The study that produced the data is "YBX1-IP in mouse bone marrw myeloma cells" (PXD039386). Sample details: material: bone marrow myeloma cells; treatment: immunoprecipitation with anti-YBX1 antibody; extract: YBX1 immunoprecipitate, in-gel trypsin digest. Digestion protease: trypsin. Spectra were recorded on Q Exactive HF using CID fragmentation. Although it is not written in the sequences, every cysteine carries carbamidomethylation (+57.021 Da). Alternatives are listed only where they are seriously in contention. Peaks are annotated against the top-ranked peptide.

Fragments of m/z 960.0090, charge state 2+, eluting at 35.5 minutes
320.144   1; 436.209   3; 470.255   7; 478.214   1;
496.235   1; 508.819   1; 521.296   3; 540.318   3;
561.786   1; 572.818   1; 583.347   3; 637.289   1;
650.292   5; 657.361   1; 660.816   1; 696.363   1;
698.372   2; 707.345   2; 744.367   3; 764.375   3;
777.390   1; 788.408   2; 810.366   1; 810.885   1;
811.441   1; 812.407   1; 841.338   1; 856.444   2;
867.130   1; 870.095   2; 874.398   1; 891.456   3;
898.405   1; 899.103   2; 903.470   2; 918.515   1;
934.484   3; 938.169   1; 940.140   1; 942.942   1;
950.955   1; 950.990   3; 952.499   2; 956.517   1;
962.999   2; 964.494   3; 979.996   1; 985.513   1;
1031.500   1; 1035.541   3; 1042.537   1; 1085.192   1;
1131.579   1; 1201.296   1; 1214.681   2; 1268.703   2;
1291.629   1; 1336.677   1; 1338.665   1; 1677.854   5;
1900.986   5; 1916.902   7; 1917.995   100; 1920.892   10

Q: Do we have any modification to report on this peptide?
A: No, nothing to report.

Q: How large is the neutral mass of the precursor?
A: 1918.003 Da, calculated as (m/z − 1.00728) × 2.

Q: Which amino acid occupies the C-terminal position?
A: K (lysine).

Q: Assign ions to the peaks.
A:
mz,ion
436.209,y4
764.375,y7 +LSQ
934.484,y9 +GL
1035.541,y10 +T
1336.677,y13 +DSV
1677.854,y16 +VEL
903.470,y17²⁺ +Q
470.255,b4
583.347,b5 +L
698.372,b6 +D
985.513,b9 +SVT
1042.537,b10 +G
1268.703,b12 +LL
950.990,p-H2O²⁺

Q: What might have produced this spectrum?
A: LQVELDSVTGLLSQSDSK
Est. probability: 99%

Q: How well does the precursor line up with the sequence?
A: The mass error is +7.3 ppm, as the calculated m/z is 960.0020.

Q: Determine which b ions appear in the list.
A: b4, b5, b6, b9, b10 and b12.

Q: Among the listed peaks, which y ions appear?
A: y4, y7, y9, y10, y13, y16 and y17.

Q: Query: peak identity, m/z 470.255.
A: m/z 470.255 represents b4, namely the first 4 residues (LQVE), charge 1+.